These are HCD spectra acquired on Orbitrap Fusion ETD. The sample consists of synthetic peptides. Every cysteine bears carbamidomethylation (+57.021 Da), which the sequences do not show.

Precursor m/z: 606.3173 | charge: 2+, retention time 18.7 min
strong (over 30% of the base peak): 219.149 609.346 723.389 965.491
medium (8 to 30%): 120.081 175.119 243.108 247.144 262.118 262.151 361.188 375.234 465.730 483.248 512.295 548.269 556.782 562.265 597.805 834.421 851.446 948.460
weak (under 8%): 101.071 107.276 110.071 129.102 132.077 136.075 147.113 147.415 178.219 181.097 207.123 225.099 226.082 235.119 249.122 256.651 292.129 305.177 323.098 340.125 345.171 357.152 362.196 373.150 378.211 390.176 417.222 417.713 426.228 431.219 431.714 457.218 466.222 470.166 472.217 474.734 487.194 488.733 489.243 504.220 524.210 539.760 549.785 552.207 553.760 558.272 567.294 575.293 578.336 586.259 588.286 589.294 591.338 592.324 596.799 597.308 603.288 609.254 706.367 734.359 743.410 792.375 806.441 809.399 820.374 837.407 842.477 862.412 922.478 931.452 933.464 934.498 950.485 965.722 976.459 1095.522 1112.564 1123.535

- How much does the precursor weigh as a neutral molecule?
  1210.620 Da. Working: subtract the proton mass 1.00728 from the m/z, then multiply by 2.

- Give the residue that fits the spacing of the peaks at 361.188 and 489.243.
  The spacing of 128.055 matches glutamine (Q), whose residue mass is 128.059.

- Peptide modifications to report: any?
  No modification to report.

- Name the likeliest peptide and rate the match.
  VFNQNPHLSR, probability 0.99

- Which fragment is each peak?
  175.119	y1
262.151	y2
375.234	y3
512.295	y4
609.346	y5
305.177	y5^2
723.389	y6
362.196	y6^2
851.446	y7
426.228	y7^2
965.491	y8
483.248	y8^2
1112.564	y9
556.782	y9^2
247.144	b2
361.188	b3
489.243	b4
603.288	b5
837.407	b7
950.485	b8
591.338	y5-H2O
592.324	y5-NH3
706.367	y6-NH3
834.421	y7-NH3
417.222	y7-H2O^2
417.713	y7-NH3^2
948.460	y8-NH3
474.734	y8-NH3^2
1095.522	y9-NH3
548.269	y9-NH3^2
472.217	b4-NH3
586.259	b5-NH3
820.374	b7-NH3
933.464	b8-NH3
219.149	a2
575.293	a5
809.399	a7
922.478	a8
597.308	precursor-H2O^2
597.805	precursor-NH3^2
207.123	internal PH-CO
235.119	internal PH
243.108	internal NQ
262.118	internal FN
357.152	internal NQN
390.176	internal FNQ
504.220	internal FNQN
101.071	immonium Q
110.071	immonium H
120.081	immonium F

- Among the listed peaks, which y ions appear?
  y1, y2, y3, y4, y5, y6, y7, y8 and y9.

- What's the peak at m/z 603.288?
  mz=603.288; ion=b5; description=the first 5 residues (VFNQN), charge 1+